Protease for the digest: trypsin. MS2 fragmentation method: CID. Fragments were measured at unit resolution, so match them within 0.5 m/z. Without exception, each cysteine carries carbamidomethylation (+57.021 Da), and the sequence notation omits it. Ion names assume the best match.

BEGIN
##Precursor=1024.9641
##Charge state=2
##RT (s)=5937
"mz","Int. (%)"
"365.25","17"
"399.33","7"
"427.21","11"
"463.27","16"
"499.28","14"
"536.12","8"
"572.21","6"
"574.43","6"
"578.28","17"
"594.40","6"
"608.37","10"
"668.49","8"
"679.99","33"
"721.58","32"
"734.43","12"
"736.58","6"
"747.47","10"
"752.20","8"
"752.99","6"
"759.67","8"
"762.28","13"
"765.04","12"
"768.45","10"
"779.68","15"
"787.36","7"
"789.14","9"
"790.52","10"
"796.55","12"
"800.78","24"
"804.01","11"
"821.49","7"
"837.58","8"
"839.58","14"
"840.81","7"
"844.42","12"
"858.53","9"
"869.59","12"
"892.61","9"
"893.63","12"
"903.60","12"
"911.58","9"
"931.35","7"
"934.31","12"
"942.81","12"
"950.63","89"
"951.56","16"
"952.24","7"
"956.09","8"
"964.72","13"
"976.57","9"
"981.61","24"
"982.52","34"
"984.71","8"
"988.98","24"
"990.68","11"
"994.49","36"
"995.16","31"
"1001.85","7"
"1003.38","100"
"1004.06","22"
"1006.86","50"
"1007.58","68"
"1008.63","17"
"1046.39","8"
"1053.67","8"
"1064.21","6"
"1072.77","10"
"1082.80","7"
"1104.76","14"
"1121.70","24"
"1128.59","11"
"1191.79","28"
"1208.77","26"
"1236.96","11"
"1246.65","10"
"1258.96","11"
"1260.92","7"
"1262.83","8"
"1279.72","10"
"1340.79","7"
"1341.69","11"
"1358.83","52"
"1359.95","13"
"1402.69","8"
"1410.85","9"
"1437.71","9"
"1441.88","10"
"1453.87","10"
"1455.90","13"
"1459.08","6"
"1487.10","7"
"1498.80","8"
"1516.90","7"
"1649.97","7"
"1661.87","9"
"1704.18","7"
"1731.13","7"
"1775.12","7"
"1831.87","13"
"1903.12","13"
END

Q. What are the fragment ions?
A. 365.25 (y3 +FAK); 608.37 (y5 +GW); 721.58 (y6 +L); 893.63 (y8 +GD); 950.63 (y9 +G); 1121.70 (y10 +K(carb)); 1208.77 (y11 +S); 1279.72 (y12 +A); 1453.87 (y14 +SS); 1441.88 (b14); 1498.80 (b15 +G); 1831.87 (b17 +WF); 463.27 (b4-H2O); 578.28 (b5-H2O); 1128.59 (a11); 951.56 (y9 13C)

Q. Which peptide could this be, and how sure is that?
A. EYSTDSSASK(carb)GGDLGWFAK, 0.90

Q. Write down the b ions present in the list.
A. b14, b15 and b17.

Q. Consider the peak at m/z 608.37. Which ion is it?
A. Assignment for m/z 608.37: y5, i.e. the last 5 residues (GWFAK), charge 1+.

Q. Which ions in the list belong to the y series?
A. y3, y5, y6, y8, y9, y10, y11, y12 and y14.

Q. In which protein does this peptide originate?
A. Foldase protein PrsA (prsA, P24327), residues 169 to 187.